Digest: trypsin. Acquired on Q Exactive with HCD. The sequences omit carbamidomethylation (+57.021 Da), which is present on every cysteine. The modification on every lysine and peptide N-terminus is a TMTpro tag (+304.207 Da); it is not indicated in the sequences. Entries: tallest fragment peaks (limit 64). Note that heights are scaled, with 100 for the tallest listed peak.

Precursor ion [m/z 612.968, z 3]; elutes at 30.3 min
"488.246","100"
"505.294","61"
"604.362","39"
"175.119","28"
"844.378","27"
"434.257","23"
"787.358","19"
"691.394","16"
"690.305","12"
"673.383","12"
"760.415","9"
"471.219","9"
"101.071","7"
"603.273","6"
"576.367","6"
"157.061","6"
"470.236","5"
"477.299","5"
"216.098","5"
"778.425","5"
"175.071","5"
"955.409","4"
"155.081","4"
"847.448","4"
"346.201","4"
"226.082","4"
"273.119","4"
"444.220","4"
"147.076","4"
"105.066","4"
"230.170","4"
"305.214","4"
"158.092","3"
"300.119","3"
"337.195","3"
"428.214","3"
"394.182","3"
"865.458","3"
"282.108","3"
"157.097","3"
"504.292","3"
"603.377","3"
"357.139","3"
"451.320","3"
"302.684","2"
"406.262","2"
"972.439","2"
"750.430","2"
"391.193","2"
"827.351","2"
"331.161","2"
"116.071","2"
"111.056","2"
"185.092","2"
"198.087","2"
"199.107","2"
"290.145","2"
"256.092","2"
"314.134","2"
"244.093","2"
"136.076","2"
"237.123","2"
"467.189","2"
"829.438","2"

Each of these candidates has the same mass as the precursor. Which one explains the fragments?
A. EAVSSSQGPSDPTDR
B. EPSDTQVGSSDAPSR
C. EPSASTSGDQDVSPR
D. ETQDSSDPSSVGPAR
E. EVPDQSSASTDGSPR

A - EAVSSSQGPSDPTDR.

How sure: 0.99
Annotation: [(101.071, "immonium Q"), (147.076, "int(SS-CO)"), (155.081, "int(GP)"), (157.061, "int(SS-H2O)"), (157.097, "int(PS-CO)"), (158.092, "y1-NH3"), (175.071, "int(SS)"), (175.119, "y1"), (185.092, "int(PS)"), (198.087, "int(SQ-H2O)"), (199.107, "int(PT)"), (216.098, "int(SQ)"), (273.119, "y2-NH3"), (282.108, "int(PSD-H2O)"), (290.145, "y2"), (300.119, "int(PSD)"), (305.214, "intact tag"), (314.134, "int(DPT)"), (357.139, "int(GPSD)"), (391.193, "y3"), (394.182, "y7 2+"), (406.262, "a1"), (434.257, "b1"), (470.236, "y4-H2O"), (471.219, "y4-NH3"), (477.299, "a2"), (488.246, "y4"), (505.294, "b2"), (576.367, "a3"), (603.273, "y5"), (604.362, "b3"), (673.383, "b4-H2O"), (690.305, "y6"), (691.394, "b4"), (750.430, "a5"), (760.415, "b5-H2O"), (778.425, "b5"), (787.358, "y7"), (827.351, "y8-NH3"), (844.378, "y8"), (847.448, "b6-H2O"), (865.458, "b6"), (955.409, "y9-NH3"), (972.439, "y9")]